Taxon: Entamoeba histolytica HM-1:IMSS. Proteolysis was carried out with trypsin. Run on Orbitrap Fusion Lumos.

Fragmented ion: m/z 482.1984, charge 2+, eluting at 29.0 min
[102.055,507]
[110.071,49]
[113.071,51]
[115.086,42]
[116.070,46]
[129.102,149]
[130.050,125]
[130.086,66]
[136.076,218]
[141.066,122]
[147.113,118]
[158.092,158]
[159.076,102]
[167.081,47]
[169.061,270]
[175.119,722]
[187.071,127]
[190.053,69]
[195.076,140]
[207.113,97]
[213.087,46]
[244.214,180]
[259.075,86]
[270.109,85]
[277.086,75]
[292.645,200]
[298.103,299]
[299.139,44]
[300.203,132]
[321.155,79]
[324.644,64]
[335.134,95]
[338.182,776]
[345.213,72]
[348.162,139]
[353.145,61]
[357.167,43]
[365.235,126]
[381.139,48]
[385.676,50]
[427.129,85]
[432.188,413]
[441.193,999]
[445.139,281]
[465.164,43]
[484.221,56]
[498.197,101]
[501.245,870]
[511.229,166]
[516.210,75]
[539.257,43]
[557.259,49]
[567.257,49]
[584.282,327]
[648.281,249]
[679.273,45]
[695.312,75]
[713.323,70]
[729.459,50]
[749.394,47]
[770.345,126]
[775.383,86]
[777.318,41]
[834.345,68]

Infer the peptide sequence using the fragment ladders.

Precursor: m/z 482.1984; charge: 2+; neutral mass: 962.382 Da.

Beginning at water plus a proton (19.018), read the y ions from the C-terminus:
y1 175.119: +156.101 = R
y2 338.182: +163.063 = Y
y3 501.245: +163.063 = Y
y4 648.281: +147.036 = M(+15.99)
y5 777.318: +129.037 = E
y6 834.345: +57.027 = G
From the last y ion to the whole peptide (MH+): 129.04 = E

The matched peptide reads EGEM[Oxidation]YYR and has a calculated mass of 962.380 Da.

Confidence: confident
Peak labels: 102.055 (a1), 136.076 (imm. Y), 158.092 (y1-NH3), 159.076 (a2), 169.061 (b2-H2O), 175.119 (y1), 187.071 (b2), 259.075 (internal-EM[Oxidation]-H2O), 277.086 (internal-EM[Oxidation]), 292.645 (y4-CH4SO²⁺), 298.103 (b3-H2O), 321.155 (y2-NH3), 324.644 (y4²⁺), 338.182 (y2), 445.139 (b4-H2O), 484.221 (y3-NH3), 501.245 (y3), 584.282 (y4-CH4SO), 648.281 (y4), 713.323 (y5-CH4SO), 770.345 (y6-CH4SO), 777.318 (y5), 834.345 (y6)